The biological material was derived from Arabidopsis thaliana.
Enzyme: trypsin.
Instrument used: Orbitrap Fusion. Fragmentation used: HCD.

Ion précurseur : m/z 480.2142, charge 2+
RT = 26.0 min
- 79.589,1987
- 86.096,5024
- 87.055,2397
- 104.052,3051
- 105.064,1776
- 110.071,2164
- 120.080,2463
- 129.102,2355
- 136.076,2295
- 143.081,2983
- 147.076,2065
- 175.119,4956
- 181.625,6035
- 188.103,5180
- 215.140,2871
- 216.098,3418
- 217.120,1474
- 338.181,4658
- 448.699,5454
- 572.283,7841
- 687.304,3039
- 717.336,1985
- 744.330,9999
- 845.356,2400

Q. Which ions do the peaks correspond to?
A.
| m/z | ion |
|---|---|
| 175.119 | y(1) +R |
| 338.181 | y(2) +Y |
| 572.283 | y(4) +SF |
| 687.304 | y(5) +D |
| 744.330 | y(6) +G |
| 216.098 | b(2) +NT |
| 87.055 | a(1) |
| 188.103 | a(2) |
| 120.080 | imm. F |
| 136.076 | imm. Y |

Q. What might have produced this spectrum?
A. NTGDSFYR, probability 99%

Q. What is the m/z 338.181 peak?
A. The signal at m/z 338.181 corresponds to y(2), namely the last 2 residues (YR), charge 1+.

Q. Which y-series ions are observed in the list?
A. y1, y2, y4, y5 and y6.

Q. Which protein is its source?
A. Uncharacterized protein (C24_LOCUS10670, A0A5S9X6U9), residues 286 to 293; number of other genes with the same peptide: 2.